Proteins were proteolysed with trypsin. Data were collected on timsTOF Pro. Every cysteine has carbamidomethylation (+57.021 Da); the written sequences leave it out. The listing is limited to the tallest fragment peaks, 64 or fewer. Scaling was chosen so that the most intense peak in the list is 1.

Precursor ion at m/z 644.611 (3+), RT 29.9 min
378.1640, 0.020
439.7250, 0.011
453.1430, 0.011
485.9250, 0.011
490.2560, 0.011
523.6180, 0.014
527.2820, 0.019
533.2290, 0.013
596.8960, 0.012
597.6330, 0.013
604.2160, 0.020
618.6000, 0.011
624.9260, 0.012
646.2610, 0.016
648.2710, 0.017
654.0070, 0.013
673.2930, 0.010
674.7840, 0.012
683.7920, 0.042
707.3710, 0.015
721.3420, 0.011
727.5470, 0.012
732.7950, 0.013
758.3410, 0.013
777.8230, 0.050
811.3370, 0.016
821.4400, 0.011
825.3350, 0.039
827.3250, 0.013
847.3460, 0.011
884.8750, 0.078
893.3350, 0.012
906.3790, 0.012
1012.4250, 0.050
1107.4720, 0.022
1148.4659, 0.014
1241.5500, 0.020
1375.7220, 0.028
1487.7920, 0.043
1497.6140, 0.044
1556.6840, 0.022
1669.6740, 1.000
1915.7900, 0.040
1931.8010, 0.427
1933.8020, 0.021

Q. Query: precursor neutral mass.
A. The value is 1930.811 Da, the product of (m/z − 1.00728) and 3.

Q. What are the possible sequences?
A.
1. YVDGMAFHWYEDGGER, high, 99%

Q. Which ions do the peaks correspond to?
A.
* 1669.6740 = y14
* 1931.8010 = parent
* 884.8750 = y15^2
* 777.8230 = y13^2
* 1497.6140 = y12
* 683.7920 = y11^2
* 825.3350 = y7
* 1107.4720 = b9
* 378.1640 = b3
* 648.2710 = y10^2
* 1148.4659 = y9
* 533.2290 = y5
* 674.7840 = y11-H2O^2

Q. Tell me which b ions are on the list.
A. b3 and b9.

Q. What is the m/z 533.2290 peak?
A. The peak at m/z 533.2290 comes from y5, that is, the last 5 residues (DGGER), charge 1+.

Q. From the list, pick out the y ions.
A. y5, y7, y9, y10, y11, y12, y13, y14 and y15.